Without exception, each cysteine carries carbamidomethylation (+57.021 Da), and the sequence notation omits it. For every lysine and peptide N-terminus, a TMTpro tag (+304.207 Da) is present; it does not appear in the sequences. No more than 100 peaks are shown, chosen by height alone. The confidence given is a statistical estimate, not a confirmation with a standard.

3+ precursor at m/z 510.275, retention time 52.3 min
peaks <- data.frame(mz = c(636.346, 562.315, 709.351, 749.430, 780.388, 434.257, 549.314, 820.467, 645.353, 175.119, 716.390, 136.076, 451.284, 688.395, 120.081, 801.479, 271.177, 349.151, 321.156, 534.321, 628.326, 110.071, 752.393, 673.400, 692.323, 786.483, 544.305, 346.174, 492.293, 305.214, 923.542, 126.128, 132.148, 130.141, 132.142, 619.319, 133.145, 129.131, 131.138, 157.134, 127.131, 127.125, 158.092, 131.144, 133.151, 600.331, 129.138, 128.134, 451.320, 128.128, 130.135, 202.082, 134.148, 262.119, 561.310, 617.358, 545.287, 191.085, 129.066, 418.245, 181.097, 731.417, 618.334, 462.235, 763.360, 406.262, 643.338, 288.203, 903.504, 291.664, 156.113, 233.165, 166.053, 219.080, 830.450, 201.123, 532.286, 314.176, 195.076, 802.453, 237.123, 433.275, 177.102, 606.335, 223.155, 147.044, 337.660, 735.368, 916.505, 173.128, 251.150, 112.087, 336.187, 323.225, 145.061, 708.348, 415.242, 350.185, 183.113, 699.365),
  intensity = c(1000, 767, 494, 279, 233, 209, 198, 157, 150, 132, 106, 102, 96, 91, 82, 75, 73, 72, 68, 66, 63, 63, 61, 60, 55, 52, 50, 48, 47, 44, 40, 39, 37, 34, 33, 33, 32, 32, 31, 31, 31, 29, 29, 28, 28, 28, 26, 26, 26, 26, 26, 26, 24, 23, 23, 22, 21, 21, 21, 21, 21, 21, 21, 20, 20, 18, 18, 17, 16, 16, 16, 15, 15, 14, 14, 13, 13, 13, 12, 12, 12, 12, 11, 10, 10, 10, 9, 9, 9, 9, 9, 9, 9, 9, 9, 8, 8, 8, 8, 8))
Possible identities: {"EQM(+15.99)AISGGFIR": "99%"}
Modified residues: oxidation on M3; Bonds covered: 9 of 10; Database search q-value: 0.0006; From protein: Synaptosomal-associated protein 25 (Snap25, P60881); Protein positions: 125-135; Protein's organism: Rattus norvegicus
Ion assignments: 175.119 y1, 288.203 y2, 492.293 y4, 549.314 y5, 636.346 y6, 749.430 y7, 820.467 y8, 434.257 b1, 562.315 b2, 709.351 b3, 780.388 b4, 158.092 y1-NH3, 271.177 y2-NH3, 418.245 y3-NH3, 532.286 y5-NH3, 618.334 y6-H2O, 619.319 y6-NH3, 731.417 y7-H2O, 802.453 y8-H2O, 903.504 y9-CH4SO, 544.305 b2-H2O, 545.287 b2-NH3, 645.353 b3-CH4SO, 692.323 b3-NH3, 716.390 b4-CH4SO, 763.360 b4-NH3, 916.505 b6-CH4SO, 406.262 a1, 534.321 a2, 752.393 a4, 145.061 int SG, 173.128 int IS-CO, 183.113 int IS-H2O, 191.085 int M(+15.99)A-CO, 201.123 int IS, 202.082 int SGG, 219.080 int M(+15.99)A, 262.119 int GGF, 349.151 int SGGF, 112.087 imm(R-NH3), 120.081 imm(F), 305.214 tag ion, 126.128 tag reporter, 127.125 tag reporter, 127.131 tag reporter, 128.128 tag reporter, 128.134 tag reporter, 129.131 tag reporter, 129.138 tag reporter, 130.135 tag reporter, 130.141 tag reporter, 131.138 tag reporter, 131.144 tag reporter, 132.142 tag reporter, 132.148 tag reporter, 133.145 tag reporter, 133.151 tag reporter, 134.148 tag reporter

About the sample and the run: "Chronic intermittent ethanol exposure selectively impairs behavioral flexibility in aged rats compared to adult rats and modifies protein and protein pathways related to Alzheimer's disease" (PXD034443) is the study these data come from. organism=Rattus norvegicus. Sample details: material: hippocampus; time: young adult (8 weeks old at start); tmt mix: ethanol gavage and water gavage rats; fraction: 22. Proteolytic enzyme: trypsin. Tandem mass spectra were obtained on Q Exactive HF.